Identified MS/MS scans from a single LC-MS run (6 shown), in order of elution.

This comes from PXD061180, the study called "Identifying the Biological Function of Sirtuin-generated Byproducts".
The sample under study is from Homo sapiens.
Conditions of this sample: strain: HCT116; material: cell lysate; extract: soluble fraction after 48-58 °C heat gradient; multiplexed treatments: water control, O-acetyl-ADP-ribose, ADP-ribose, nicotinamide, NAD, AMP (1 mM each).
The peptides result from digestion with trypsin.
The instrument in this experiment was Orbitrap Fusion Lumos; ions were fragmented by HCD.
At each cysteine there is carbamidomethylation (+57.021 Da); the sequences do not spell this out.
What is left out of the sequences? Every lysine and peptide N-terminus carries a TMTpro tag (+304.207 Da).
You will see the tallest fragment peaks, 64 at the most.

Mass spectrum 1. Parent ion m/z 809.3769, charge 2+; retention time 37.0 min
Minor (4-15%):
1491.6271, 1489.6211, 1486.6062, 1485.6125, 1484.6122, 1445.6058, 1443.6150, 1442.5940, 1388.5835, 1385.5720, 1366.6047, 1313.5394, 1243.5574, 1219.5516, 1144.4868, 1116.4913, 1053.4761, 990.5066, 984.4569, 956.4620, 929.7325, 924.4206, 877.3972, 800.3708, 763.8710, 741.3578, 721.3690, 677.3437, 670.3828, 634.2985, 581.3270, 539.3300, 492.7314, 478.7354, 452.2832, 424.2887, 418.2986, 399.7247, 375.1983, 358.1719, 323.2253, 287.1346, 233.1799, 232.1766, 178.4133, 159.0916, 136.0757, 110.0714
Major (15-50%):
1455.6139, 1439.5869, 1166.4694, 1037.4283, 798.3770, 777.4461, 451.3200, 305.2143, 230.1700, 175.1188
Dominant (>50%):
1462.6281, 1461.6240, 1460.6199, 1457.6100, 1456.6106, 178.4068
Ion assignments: 175.1188 -> y1; 1037.4283 -> y8; 305.2143 -> whole tag; 1166.4694 -> y9; 798.3770 -> b4; 984.4569 -> b5; 1144.4868 -> b6; 452.2832 -> b1; 634.2985 -> y5; 159.0916 -> imm(W); 877.3972 -> y7; 956.4620 -> a5; 1243.5574 -> b7; 581.3270 -> b2; 800.3708 -> precursor-H2O²⁺; 1116.4913 -> a6; 358.1719 -> y3-NH3; 375.1983 -> y3; 424.2887 -> a1; 741.3578 -> b3; 287.1346 -> y2-NH3
First choice: FECGWCVAER - 99%
Precursor error: -0.5 ppm | Bond coverage: 8 of 9 | Measured neutral mass: 1616.739 Da

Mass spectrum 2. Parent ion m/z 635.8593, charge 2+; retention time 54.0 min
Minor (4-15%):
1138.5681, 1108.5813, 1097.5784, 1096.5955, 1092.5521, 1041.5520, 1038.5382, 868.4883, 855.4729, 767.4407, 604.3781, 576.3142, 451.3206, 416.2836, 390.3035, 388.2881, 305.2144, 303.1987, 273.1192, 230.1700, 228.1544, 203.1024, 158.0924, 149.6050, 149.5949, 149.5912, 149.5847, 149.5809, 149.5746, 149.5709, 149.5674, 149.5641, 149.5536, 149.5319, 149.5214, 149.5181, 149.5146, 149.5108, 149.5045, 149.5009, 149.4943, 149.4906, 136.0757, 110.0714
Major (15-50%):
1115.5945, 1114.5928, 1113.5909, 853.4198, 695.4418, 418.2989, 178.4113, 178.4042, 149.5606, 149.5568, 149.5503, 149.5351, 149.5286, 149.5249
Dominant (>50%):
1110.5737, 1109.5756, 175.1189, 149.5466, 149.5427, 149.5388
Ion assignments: 175.1189 -> y1; 418.2989 -> b1; 853.4198 -> y6; 604.3781 -> b2; 767.4407 -> b3; 1096.5955 -> b6; 868.4883 -> b4; 273.1192 -> y2-NH3; 305.2144 -> whole tag; 390.3035 -> a1; 136.0757 -> imm(Y); 158.0924 -> y1-NH3
First choice: LWYTLDR - 90%
Precursor error: -0.1 ppm | Bond coverage: 5 of 6 | Measured neutral mass: 1269.704 Da

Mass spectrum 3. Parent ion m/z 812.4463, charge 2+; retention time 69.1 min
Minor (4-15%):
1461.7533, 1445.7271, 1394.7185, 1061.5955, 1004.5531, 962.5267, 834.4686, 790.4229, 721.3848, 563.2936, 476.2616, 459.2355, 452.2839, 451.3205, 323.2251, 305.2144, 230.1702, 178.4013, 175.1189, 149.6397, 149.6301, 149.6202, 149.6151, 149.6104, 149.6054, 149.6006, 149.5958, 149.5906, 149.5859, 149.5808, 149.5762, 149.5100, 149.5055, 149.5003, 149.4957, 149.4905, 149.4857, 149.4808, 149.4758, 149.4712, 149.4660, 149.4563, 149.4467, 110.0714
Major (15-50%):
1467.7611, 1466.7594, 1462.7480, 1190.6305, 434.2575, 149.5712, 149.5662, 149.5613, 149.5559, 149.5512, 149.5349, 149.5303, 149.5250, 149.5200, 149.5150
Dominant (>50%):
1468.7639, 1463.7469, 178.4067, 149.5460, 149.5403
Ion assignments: 1190.6305 -> y10; 434.2575 -> b1; 962.5267 -> b5; 1004.5531 -> y9; 175.1189 -> y1; 476.2616 -> y4; 721.3848 -> b3; 1061.5955 -> b6; 563.2936 -> y5; 305.2144 -> whole tag; 834.4686 -> b4; 790.4229 -> y7; 459.2355 -> y4-NH3
First choice: EWTLQVSPFGR - 90%
Precursor error: +2.4 ppm | Bond coverage: 8 of 10 | Measured neutral mass: 1622.878 Da

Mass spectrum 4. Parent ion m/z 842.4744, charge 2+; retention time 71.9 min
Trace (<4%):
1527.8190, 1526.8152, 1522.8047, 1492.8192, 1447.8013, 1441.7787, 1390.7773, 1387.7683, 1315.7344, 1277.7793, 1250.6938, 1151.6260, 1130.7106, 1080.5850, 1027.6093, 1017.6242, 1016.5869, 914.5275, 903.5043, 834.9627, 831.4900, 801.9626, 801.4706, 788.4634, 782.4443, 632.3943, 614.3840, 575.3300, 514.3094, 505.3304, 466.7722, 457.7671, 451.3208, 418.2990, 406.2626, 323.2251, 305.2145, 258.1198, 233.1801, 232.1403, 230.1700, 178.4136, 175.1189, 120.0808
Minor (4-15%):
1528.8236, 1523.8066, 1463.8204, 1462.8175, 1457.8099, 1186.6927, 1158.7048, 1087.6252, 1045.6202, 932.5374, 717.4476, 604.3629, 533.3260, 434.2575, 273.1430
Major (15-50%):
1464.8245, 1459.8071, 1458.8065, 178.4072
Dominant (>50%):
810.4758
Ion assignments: 810.4758 -> precursor-CH4SO²⁺; 434.2575 -> b1; 1186.6927 -> y11-CH4SO; 1087.6252 -> y10-CH4SO; 1158.7048 -> b8; 1045.6202 -> b7; 604.3629 -> b3; 717.4476 -> b4; 932.5374 -> b6; 533.3260 -> b2; 1016.5869 -> y9-CH4SO; 831.4900 -> b5; 305.2145 -> whole tag; 175.1189 -> y1; 1027.6093 -> b7-H2O; 903.5043 -> y8-CH4SO; 914.5275 -> b6-H2O; 232.1403 -> y2; 406.2626 -> a1; 1130.7106 -> a8; 1080.5850 -> y9; 505.3304 -> a2; 120.0808 -> imm(F); 1151.6260 -> y10; 1017.6242 -> a7; 1250.6938 -> y11; 575.3300 -> y5-CH4SO
First choice: EVALNTIIFM(+15.99)GR - 99%
Precursor error: -0.5 ppm | Bond coverage: 10 of 11 | Measured neutral mass: 1682.934 Da

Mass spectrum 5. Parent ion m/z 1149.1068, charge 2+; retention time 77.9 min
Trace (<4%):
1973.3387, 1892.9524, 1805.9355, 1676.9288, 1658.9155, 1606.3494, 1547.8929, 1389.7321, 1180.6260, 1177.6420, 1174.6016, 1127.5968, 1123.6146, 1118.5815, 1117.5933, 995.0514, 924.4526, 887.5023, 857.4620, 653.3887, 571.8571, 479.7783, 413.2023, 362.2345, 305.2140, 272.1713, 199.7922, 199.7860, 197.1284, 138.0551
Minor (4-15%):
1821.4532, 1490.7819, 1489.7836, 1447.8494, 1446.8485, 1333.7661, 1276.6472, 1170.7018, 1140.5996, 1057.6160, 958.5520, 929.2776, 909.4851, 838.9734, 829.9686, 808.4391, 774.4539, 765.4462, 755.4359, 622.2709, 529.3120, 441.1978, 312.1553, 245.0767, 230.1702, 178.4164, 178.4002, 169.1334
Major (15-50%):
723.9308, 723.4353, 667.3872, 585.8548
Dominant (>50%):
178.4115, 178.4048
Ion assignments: 1490.7819 -> y13 M+1; 1489.7836 -> y13; 808.4391 -> b5; 909.4851 -> b6; 1140.5996 -> precursor-NH3²⁺; 305.2140 -> whole tag; 1174.6016 -> y10; 857.4620 -> y7; 272.1713 -> y2; 1123.6146 -> b8; 1117.5933 -> y9; 1180.6260 -> b9
First choice: TSSLDTITGPYLTGQWPR - 90%
Precursor error: -1.5 ppm | Bond coverage: 6 of 17 | Measured neutral mass: 2296.199 Da

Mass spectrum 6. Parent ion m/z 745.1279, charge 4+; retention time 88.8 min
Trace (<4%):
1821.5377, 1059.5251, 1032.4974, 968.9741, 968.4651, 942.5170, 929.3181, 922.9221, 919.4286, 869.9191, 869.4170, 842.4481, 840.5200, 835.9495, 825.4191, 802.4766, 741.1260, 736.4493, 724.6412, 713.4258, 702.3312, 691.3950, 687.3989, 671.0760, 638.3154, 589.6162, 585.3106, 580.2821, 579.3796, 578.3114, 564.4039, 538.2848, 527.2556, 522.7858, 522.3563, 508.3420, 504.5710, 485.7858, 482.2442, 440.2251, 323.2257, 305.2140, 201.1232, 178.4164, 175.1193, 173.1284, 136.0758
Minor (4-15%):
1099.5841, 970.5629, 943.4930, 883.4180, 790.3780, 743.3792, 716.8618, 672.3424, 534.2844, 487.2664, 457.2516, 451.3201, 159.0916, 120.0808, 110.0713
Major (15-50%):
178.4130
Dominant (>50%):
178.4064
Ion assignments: 534.2844 -> b2; 790.3780 -> b11²⁺; 743.3792 -> y8; 159.0916 -> imm(W); 1099.5841 -> y12; 672.3424 -> y7; 943.4930 -> y10; 883.4180 -> b12²⁺; 457.2516 -> y5; 110.0713 -> imm(H); 716.8618 -> b10²⁺; 842.4481 -> y9; 968.9741 -> b14²⁺ M+1; 585.3106 -> y6; 538.2848 -> b7²⁺; 1059.5251 -> b16-H2O²⁺; 527.2556 -> b11³⁺; 305.2140 -> whole tag; 440.2251 -> y5-NH3; 175.1193 -> y1; 825.4191 -> b5; 968.4651 -> b14²⁺
First choice: NDPGHHIIEDM(+15.99)WLGVTVASQGPAGR - 99%
Precursor error: -0.4 ppm | Bond coverage: 15 of 24 | Measured neutral mass: 2976.482 Da